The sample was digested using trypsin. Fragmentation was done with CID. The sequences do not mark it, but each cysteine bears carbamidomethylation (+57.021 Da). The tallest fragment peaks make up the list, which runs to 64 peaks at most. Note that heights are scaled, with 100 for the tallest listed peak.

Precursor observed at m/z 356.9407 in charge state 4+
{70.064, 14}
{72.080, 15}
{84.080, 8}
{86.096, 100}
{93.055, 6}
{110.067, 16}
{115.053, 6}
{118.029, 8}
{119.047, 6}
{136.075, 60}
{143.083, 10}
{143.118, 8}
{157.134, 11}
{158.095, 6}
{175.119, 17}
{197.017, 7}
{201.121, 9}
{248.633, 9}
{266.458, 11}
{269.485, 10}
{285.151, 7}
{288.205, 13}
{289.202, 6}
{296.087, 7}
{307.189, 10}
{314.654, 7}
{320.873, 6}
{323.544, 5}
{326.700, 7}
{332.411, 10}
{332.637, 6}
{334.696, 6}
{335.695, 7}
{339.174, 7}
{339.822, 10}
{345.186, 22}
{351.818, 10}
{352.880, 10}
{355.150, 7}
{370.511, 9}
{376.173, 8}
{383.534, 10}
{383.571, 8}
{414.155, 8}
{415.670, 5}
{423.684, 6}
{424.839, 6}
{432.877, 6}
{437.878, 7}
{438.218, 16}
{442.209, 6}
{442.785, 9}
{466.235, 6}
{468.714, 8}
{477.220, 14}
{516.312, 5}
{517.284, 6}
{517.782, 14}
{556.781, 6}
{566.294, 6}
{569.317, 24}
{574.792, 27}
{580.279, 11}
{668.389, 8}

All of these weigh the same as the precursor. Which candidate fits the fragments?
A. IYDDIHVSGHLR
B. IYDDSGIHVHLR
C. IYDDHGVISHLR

Option A.

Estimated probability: 0.99
Assignments: 175.119 -> y1 | 288.205 -> y2 | 569.317 -> y5 | 668.389 -> y6 | 334.696 -> y6++ | 517.284 -> y9++ | 345.186 -> y9+++ | 574.792 -> y10++ | 383.534 -> y10+++ | 437.878 -> y11+++ | 158.095 -> y1-NH3 | 72.080 -> immonium V | 86.096 -> immonium L/I | 136.075 -> immonium Y